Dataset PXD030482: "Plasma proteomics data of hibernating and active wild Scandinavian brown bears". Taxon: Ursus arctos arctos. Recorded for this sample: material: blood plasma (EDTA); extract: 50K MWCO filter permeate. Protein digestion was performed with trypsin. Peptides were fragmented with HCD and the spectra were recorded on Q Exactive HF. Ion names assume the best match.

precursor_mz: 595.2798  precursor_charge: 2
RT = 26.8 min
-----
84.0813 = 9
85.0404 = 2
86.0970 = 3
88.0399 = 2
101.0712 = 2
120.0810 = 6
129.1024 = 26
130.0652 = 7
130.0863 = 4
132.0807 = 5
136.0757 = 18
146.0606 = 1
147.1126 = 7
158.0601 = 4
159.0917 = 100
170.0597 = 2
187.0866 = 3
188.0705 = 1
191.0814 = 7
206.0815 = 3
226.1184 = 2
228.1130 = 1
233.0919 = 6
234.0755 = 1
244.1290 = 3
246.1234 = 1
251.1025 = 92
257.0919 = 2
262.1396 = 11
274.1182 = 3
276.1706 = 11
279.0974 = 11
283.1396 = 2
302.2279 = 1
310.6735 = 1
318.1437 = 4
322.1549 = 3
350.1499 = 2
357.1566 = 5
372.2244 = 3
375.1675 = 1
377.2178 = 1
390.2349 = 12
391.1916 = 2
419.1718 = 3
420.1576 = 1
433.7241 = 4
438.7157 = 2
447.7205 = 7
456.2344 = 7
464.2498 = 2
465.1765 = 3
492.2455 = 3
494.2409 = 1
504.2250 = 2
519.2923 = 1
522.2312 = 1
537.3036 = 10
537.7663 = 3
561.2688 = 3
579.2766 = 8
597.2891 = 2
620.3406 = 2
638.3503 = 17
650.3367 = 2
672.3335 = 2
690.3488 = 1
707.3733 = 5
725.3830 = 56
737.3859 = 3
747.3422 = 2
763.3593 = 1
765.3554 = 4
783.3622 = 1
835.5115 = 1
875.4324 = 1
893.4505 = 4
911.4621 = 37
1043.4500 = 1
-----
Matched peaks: {"y1+": 147.11, "y2+": 262.14, "y3+": 390.23, "y4+": 537.30, "y5+": 638.35, "y6+": 725.38, "y7+": 911.46, "y7++": 456.23, "y8++": 537.77, "b2+": 279.10, "b3+": 465.18, "b8+": 1043.45, "b8++": 522.23, "y1-H2O+": 129.10, "y1-NH3+": 130.09, "y2-H2O+": 244.13, "y3-H2O+": 372.22, "y4-H2O+": 519.29, "y5-H2O+": 620.34, "y5-H2O++": 310.67, "y6-H2O+": 707.37, "y7-H2O+": 893.45, "y7-NH3++": 447.72, "a1+": 88.04, "a2+": 251.10, "internal WS-CO": 246.12, "internal WS": 274.12, "internal FK": 276.17, "internal YW-CO": 322.15, "internal YW": 350.15, "internal WST-H2O": 357.16, "internal WST": 375.17, "internal TFK": 377.22, "internal STFK": 464.25, "internal TFKD": 492.25, "immonium K-NH3": 84.08, "immonium F": 120.08, "immonium Y": 136.08, "immonium W": 159.09}
Possible sequences: {"DYWSTFKDK": "99%"}
Formula: C56H76N12O17
Calculated monoisotopic mass: 1188.5451 Da
Precursor mass error: -0.1 ppm
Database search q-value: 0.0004
From protein: Apolipoprotein C-III (APOC3, A0A452S109)
Protein positions: 72-80
Precursor neutral mass: 1188.545 Da
Order taken from the database: none